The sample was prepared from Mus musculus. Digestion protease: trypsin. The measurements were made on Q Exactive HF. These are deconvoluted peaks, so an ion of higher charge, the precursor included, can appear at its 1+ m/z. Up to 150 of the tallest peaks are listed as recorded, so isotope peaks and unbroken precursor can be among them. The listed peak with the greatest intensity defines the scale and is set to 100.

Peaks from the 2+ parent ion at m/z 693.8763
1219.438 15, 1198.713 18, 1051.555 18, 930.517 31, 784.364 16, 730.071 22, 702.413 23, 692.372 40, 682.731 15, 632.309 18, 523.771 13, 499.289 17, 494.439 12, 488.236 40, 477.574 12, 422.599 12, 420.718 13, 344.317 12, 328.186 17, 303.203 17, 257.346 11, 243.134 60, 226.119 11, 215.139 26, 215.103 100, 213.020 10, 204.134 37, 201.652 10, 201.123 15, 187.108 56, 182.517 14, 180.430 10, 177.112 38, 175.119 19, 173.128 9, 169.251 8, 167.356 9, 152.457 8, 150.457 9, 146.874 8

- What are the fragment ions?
  y2+	204.134
y3+	303.203
y7+	702.413
y9+	930.517
b2+	215.103
b3+	328.186
a2+	187.108

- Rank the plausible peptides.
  {"DVIEEVTQAVVGK": "99%"}

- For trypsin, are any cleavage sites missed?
  None were missed.

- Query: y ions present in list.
  y2, y3, y7 and y9.

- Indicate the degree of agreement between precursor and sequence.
  Referenced to the computed m/z of 693.8774, the error is -1.6 ppm.